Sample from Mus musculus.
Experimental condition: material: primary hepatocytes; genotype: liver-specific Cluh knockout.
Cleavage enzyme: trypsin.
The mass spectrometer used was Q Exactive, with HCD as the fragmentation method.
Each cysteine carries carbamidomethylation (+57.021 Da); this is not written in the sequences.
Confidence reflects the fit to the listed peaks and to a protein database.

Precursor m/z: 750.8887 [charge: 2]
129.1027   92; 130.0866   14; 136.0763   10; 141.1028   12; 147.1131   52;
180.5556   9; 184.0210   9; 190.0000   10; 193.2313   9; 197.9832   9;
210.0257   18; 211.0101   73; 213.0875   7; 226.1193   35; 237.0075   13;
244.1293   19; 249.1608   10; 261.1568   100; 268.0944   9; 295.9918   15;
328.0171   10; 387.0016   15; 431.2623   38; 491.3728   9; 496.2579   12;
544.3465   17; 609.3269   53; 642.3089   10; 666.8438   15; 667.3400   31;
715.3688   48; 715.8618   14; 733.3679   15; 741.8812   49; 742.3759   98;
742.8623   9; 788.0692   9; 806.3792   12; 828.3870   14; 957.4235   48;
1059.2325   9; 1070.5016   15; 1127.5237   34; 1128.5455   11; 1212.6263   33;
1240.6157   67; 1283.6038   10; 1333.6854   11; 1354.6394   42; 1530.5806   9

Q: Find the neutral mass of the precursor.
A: 1499.763 Da [(m/z − 1.00728) × 2].

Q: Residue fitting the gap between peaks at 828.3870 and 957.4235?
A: The observed gap, 129.0365, agrees with the residue mass of glutamate (E), 129.0426.

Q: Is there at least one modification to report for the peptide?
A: The answer is no.

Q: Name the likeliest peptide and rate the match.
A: APDTTARDELGLNK (prob. 0.99)

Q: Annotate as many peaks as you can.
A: y1-H2O 129.1027, y1-NH3 130.0866, a2 141.1028, y1 147.1131, PD internal 213.0875, y2-NH3 244.1293, y2 261.1568, y4 431.2623, y5 544.3465, y11++ 609.3269, y12++ 666.8438, y13++ 715.3688, parent-H2O++ 741.8812, parent-NH3++ 742.3759, b8 828.3870, b9 957.4235, b10 1070.5016, b11 1127.5237, a12 1212.6263, b12 1240.6157

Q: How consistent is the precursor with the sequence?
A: The theoretical value, m/z 750.8863, yields a relative error of +3.2 ppm.

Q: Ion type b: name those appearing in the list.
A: b8, b9, b10, b11 and b12.

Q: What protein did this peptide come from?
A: Carbamoyl-phosphate synthase [ammonia], mitochondrial (Cps1, Q8C196), residues 106 to 119.